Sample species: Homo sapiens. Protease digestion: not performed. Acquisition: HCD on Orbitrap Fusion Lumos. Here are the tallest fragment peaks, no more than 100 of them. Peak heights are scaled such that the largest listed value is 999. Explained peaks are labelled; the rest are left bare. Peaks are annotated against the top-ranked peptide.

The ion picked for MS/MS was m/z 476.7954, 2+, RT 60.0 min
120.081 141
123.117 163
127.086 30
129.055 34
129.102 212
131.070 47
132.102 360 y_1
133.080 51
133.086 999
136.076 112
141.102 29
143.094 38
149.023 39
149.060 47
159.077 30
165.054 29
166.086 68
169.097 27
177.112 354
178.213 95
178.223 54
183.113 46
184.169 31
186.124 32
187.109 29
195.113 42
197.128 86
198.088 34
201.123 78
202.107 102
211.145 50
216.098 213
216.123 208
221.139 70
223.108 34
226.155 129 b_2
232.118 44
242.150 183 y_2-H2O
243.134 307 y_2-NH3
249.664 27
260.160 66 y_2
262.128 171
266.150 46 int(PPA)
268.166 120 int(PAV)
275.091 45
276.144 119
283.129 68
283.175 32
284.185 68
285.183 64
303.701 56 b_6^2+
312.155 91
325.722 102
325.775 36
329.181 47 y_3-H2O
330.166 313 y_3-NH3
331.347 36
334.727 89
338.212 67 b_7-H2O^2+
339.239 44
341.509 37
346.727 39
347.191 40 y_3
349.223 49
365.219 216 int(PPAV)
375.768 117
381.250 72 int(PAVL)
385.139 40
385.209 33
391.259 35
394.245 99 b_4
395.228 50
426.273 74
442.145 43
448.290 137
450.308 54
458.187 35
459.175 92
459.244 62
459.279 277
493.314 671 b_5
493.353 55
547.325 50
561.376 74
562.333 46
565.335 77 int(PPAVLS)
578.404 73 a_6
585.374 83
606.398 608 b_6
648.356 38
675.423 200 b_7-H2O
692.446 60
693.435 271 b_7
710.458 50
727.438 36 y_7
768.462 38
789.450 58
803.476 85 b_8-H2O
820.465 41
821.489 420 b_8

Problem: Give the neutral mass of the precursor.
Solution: 951.576 Da, i.e. (m/z − 1.00728) × 2.

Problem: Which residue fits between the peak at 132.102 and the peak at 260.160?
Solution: The distance between the peaks is 128.058, which fits the residue mass of glutamine (Q), 128.059.

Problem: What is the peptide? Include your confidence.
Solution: KPPAVLSQL (99%)

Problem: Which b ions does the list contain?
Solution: b2, b4, b5, b6, b7 and b8.

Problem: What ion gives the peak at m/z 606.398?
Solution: The peak at m/z 606.398 is b_6: the first 6 residues (KPPAVL), charge 1+.

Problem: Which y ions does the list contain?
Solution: y1, y2, y3 and y7.

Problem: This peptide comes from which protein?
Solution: Integrator complex subunit 5 (INTS5, Q6P9B9), residues 364 to 372.